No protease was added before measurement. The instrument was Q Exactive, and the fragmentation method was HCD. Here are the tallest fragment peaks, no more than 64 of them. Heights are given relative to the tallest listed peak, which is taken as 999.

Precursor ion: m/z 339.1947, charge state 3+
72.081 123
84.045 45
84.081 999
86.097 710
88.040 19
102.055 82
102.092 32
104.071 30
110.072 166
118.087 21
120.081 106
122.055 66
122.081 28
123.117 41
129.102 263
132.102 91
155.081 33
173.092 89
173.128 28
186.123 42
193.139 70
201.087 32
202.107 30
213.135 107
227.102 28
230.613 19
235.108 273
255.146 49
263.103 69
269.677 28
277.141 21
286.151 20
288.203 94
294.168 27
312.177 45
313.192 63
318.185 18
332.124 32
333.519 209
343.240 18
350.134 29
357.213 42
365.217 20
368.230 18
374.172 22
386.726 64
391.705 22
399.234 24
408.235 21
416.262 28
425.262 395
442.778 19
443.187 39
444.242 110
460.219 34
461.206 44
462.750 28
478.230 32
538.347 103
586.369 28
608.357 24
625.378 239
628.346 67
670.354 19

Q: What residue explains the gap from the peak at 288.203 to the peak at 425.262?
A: The gap amounts to 137.059; the matching residue is histidine (H) at residue mass 137.059.

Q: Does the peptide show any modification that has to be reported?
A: No modifications to list.

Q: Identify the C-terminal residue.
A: Leucine or isoleucine, symbol L/I.

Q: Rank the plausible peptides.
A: KDFSIHRL
Chance of being right: 99%

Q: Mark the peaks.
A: immonium K-NH3 = 84.081, immonium L/I = 86.097, immonium D = 88.040, immonium H = 110.072, immonium F = 120.081, y1 = 132.102, y3++ = 213.135, b2-NH3 = 227.102, b4-H2O++ = 230.613, internal-FS = 235.108, internal-DF = 263.103, y4++ = 269.677, y2 = 288.203, internal-HR = 294.168, y5++ = 313.192, internal-DFS-H2O = 332.124, parent-NH3+++ = 333.519, internal-DFS = 350.134, b3-NH3 = 374.172, y6++ = 386.726, y3-NH3 = 408.235, y3 = 425.262, y7++ = 444.242, b4-H2O = 460.219, b4-NH3 = 461.206, b4 = 478.230, y4 = 538.347, y5-NH3 = 608.357, y5 = 625.378

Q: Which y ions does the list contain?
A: y1, y2, y3, y4, y5, y6 and y7.

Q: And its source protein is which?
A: Histone-binding protein RBBP4 (RBBP4, Q09028), residues 59 to 66.

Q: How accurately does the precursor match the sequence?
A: The theoretical m/z is 339.1943, which gives an error of +1.2 ppm.